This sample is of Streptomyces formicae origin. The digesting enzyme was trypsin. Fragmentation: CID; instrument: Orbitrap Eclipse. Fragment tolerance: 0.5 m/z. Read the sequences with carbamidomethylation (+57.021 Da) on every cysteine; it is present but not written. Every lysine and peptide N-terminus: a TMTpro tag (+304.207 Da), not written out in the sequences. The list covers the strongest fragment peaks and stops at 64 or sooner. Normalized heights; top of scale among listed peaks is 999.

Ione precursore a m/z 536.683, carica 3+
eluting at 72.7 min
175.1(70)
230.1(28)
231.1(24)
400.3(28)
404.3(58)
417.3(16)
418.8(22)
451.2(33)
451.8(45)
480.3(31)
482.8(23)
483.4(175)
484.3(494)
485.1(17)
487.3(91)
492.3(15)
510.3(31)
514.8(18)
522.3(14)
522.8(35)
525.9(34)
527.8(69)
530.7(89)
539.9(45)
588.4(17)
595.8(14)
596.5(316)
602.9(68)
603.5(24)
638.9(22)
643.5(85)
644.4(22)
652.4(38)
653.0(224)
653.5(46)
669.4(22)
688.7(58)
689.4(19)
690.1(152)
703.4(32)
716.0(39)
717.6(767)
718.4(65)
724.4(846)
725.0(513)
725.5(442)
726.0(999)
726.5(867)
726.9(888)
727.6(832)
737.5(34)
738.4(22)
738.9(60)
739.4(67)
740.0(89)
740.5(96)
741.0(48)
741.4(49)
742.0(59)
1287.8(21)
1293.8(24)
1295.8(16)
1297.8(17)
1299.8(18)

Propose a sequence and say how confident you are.
- VKELILER	99%

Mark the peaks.
175.1 y1 | 417.3 y3 | 643.5 y5 | 602.9 y7^2 | 404.3 b1 | 418.8 b2^2 | 483.4 b3^2 | 539.9 b4^2 | 596.5 b5^2 | 653.0 b6^2 | 717.6 b7^2 | 400.3 y3-17 | 644.4 y5+i

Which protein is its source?
Aspartyl/glutamyl-tRNA(Asn/Gln) amidotransferase subunit B (gatB, A0A291QGN3), residues 491 to 498.

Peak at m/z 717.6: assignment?
mz=717.6; ion=b7^2; description=the first 7 residues (VKELILE), charge 2+

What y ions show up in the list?
y1, y3, y5 and y7.

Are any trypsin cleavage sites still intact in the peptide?
It contains 1, located after K2.